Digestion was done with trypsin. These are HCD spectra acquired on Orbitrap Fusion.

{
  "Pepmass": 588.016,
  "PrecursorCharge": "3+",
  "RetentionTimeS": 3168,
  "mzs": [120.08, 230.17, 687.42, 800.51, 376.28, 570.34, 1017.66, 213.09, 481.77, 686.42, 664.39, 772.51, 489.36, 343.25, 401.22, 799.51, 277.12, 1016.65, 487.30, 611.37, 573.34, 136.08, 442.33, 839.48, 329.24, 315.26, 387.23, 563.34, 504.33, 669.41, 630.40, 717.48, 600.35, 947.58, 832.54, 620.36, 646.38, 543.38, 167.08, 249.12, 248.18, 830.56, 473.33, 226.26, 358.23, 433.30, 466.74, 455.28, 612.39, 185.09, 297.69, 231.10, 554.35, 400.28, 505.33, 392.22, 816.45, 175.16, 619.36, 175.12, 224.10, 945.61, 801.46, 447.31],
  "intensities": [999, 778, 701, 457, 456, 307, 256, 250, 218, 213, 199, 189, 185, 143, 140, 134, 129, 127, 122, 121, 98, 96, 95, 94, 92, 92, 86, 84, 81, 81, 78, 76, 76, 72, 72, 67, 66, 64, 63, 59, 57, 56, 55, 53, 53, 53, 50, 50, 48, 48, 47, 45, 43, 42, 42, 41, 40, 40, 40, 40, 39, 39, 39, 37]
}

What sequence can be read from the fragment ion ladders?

For the precursor at m/z 588.016 in charge state 3+, the neutral mass is 1761.026 Da.

Reading the y ions from the C-terminus, with water plus a proton (19.018) as the start:
y1 376.28: +357.26 = K(+229.16)
y2 489.36: +113.08 = L/I
y4 717.48: +228.12 = tentatively D + L/I, or E + V, order unknown
y5 830.56: +113.08 = L/I
From the last y ion to the intact peptide (MH+): 931.47 = an unresolved gap

b series, N-terminal residue first, counted from a proton (1.007):
b1 343.25: +342.24 = L/I with the terminal +229.16
b2 400.28: +57.03 = G
b3 563.34: +163.06 = Y
b4 664.39: +101.05 = T

Joining the ladders at b 664.39 and y 830.56: 268.09 = tentatively H + M, order unknown

Combined: (tmt)-LGYT[gap 268.09]L[gap 228.12]LK(tmt). These steps give only the mass of each gap. Read L as L or I.

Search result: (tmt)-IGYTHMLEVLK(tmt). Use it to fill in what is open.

268.09: HM, 268.099 by calculation
228.12: EV, 228.111 by calculation
Total: 1761.026 Da calculated, 1761.026 Da from the precursor.

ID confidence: confident
Marked peaks: 136.08 immonium Y | 230.17 whole tag | 315.26 a1 | 343.25 b1 | 376.28 y1 | 392.22 b5-18^2+ | 400.28 b2 | 401.22 b5^2+ | 466.74 b6^2+ | 489.36 y2 | 563.34 b3 | 600.35 y8^2+ | 646.38 b4-18 | 664.39 b4 | 717.48 y4 | 830.56 y5